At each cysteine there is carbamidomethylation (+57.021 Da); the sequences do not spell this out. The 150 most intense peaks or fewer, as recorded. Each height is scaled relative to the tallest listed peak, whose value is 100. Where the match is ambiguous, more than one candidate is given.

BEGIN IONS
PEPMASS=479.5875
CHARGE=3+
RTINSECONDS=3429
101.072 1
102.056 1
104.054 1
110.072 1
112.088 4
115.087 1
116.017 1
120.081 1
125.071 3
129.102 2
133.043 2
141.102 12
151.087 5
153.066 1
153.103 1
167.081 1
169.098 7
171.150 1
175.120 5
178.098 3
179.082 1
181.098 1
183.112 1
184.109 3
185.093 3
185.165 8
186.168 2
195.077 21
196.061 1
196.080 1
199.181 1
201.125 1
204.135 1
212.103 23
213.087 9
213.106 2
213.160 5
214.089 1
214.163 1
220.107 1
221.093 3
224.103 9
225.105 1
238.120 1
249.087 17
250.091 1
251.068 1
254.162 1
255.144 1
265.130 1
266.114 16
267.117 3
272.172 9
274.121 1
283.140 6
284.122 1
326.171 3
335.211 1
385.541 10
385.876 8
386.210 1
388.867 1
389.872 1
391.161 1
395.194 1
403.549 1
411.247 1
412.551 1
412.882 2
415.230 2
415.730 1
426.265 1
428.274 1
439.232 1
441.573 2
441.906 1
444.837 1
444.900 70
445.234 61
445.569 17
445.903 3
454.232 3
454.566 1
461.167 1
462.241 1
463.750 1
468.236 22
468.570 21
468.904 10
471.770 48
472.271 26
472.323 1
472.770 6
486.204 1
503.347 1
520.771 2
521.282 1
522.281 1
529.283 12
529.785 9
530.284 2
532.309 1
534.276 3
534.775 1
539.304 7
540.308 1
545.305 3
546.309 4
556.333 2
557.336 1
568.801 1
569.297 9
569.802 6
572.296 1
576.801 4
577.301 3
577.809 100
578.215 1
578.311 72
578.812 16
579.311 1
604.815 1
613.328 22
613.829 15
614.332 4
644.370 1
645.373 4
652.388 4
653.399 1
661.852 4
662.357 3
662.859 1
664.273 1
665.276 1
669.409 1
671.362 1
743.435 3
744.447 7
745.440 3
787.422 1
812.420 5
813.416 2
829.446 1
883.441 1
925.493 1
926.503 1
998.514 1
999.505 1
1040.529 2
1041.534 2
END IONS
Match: NPAPDLCIQRPR
Probability correct: 0.99
Modified residues: only the fixed ones; Formula: C60H101N21O18S; Calculated monoisotopic mass: 1435.7354 Da; Mass error: +3.7 ppm; Share of listed intensity explained: 61%; Bonds covered: 11 of 11; Species: Mus musculus; Neutral mass: 1435.741 Da; Order taken from the database: none
Fragment ions:
101.072,imm Q
112.088,imm R-NH3
133.043,imm C(cam)
141.102,internal PA-CO
169.098,internal PA
175.120,y1
184.109,a2
185.093,internal PD-CO
195.077,b2-NH3
196.080,b2-NH3 13C
212.103,b2
213.087,internal PD
213.106,b2 13C
214.089,internal PD 13C
254.162,y2-H2O
255.144,a3
265.130,b3-H2O
266.114,b3-NH3
267.117,b3-NH3 13C
272.172,y2
274.121,internal LC
283.140,b3
284.122,internal APD
326.171,internal PDL
335.211,y5²⁺
385.541,y9³⁺
385.876,y9³⁺ 13C
386.210,y9³⁺ 13C2
411.247,y3-NH3
415.230,y6²⁺
415.730,y6²⁺ 13C
428.274,y3
441.573,y11³⁺
441.906,y11³⁺ 13C
471.770,y7²⁺
472.271,y7²⁺ 13C
472.770,y7²⁺ 13C2
486.204,internal PDLC
520.771,y8-NH3²⁺
529.283,y8²⁺
529.785,y8²⁺ 13C
530.284,y8²⁺ 13C2
539.304,y4-NH3
540.308,y4-NH3 13C
556.333,y4
557.336,y4 13C
568.801,y9-H2O²⁺
569.297,y9-NH3²⁺
569.802,y9-NH3²⁺ 13C
577.809,y9²⁺
578.311,y9²⁺ 13C
578.812,y9²⁺ 13C2
579.311,y9²⁺ 13C3
604.815,y10-NH3²⁺
613.328,y10²⁺
613.829,y10²⁺ 13C
614.332,y10²⁺ 13C2
652.388,y5-NH3
661.852,y11²⁺
662.357,y11²⁺ 13C
662.859,y11²⁺ 13C2
812.420,y6-NH3
813.416,y6-NH3 13C
829.446,y6
1040.529,y8-NH3
1041.534,y8-NH3 13C

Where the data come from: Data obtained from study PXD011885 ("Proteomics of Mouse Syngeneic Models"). The sample is from Mus musculus. Experimental condition: strain: F9; tumor type: teratocarcinoma; extract: membrane-enriched fraction. Digestion was done with trypsin. Acquisition: HCD on Q Exactive.